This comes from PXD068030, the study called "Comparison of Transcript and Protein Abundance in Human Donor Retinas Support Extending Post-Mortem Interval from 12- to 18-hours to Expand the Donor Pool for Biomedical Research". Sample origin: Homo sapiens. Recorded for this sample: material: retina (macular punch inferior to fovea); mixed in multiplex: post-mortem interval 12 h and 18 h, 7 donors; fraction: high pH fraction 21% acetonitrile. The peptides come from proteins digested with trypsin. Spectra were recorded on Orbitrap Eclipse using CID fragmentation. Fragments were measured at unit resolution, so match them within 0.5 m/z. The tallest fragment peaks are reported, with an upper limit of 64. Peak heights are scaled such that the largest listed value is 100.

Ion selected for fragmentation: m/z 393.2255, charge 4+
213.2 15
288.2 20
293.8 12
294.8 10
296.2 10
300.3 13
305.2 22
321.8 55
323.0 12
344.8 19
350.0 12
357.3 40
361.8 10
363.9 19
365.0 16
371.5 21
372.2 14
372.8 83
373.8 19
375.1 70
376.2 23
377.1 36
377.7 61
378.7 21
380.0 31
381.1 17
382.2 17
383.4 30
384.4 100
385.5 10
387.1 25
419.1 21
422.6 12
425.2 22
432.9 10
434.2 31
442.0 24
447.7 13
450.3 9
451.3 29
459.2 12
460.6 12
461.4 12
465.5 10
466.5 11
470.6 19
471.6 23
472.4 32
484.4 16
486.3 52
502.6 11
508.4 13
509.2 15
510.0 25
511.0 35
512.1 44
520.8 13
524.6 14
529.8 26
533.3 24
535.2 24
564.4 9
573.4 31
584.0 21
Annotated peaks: y2 +LR 288.2; y3 +H 425.2; y4 +S 512.1; y5²⁺ +S 300.3; y8²⁺ +PGE 442.0; y10²⁺ +QR 584.0; b6²⁺ 486.3; b7²⁺ +S 529.8; b8²⁺ +S 573.4
Call: (tmtpro)-VQRPGESSHLR, 0.95
PTMs: a TMTpro tag on the N-terminus
Formula: C60[13C]7H113N21[15N]2O20
Error: +1.3 ppm
Explained intensity: 17%
Protein match: Myotubularin-related protein 5 (SBF1, O95248)
Observed mass: 1568.873 Da